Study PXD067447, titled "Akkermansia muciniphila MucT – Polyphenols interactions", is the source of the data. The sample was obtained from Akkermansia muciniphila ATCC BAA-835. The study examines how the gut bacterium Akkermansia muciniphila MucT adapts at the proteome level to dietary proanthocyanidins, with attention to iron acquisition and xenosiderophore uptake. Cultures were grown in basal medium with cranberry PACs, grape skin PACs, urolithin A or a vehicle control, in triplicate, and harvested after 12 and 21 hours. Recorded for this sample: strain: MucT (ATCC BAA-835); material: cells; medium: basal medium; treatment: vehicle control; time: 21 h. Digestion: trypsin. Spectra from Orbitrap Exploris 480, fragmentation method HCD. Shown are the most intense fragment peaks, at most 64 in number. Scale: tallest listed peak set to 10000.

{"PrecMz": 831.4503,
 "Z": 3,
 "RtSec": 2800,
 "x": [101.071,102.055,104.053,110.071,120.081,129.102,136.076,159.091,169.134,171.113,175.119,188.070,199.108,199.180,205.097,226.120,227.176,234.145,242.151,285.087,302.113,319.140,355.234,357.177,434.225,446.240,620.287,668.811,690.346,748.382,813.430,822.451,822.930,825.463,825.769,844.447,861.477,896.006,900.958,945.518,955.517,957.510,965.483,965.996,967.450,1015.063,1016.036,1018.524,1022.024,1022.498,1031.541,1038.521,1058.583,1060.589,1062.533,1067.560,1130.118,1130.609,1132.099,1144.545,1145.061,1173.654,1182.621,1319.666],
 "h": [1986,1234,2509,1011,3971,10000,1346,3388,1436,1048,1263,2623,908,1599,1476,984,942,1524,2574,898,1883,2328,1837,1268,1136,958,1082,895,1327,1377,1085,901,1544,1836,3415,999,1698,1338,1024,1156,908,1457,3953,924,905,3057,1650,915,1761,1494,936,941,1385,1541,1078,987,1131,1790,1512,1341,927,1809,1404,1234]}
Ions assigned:
mz,ion
101.071,immonium Q
102.055,immonium E
104.053,immonium M
120.081,immonium F
129.102,y1-H2O
234.145,y2
434.225,y4
446.240,b4-H2O
620.287,y6
748.382,y7
825.463,p-H2O+++
825.769,p-NH3+++
844.447,y8-NH3
861.477,y8
957.510,y18-H2O++
1015.063,y19++
1058.583,y20++
1060.589,y10
1130.118,b21++
1132.099,y21++
1182.621,y22++
1319.666,b12
Candidates, best first:
1. KTFSPQEIASMVLAKLKADAESK (confident, 99%)
Molecular formula: C110H186N28O35S | Mass error: -2.6 ppm | Matched intensity: 43% | Bonds covered: 11 of 22 | Protein match: Chaperone protein DnaK (dnaK, B2UKV6) | Location: 110-132